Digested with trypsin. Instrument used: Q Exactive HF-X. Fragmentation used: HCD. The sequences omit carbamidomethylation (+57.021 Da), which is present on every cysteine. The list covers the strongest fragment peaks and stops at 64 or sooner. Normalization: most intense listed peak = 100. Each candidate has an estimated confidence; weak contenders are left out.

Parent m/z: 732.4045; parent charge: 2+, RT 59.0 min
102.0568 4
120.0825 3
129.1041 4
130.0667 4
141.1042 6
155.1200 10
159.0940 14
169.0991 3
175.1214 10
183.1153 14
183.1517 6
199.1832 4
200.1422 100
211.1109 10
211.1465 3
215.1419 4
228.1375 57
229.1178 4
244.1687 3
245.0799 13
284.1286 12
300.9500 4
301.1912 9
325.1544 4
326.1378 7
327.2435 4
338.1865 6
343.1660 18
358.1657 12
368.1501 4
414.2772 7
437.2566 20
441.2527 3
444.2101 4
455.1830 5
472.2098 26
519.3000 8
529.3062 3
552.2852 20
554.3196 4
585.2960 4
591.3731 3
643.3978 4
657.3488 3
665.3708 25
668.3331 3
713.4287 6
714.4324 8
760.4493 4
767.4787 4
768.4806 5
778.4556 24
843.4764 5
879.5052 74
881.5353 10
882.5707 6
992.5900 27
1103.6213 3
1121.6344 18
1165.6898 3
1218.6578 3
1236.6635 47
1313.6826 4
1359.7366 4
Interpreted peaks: 102.0568 Imm-E, 175.1214 y(1), 200.1422 a(2), 211.1109 b(2)-NH3, 215.1419 int. IT, 228.1375 b(2), 245.0799 int. DE, 325.1544 b(3)-H2O, 326.1378 b(3)-NH3, 338.1865 y(2), 343.1660 b(3), 358.1657 int. LDE, 437.2566 y(3), 455.1830 b(4)-NH3, 472.2098 b(4), 552.2852 y(4), 585.2960 b(5), 665.3708 y(5), 668.3331 b(6)-H2O, 760.4493 y(6)-H2O, 778.4556 y(6), 879.5052 y(7), 992.5900 y(8), 1103.6213 y(9)-H2O, 1121.6344 y(9), 1218.6578 y(10)-H2O, 1236.6635 y(10)
Plausible peptides:
* NLDEITLLDVYR, 99%
Mods: none
Chemical formula: C65H106N16O22
Precursor mass error: +18.9 ppm
Intensity explained: 73%
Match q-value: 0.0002
Taxon: Brochothrix thermosphacta
Probably co-isolated: KVVPITEIPADWEALDIGPK, 3+, precursor 731.08. Ions: 244.1687 y(2), 301.1912 y(3), 327.2435 b(3), 414.2772 y(4), 529.3062 y(5), 713.4287 y(7), 767.4787 b(7)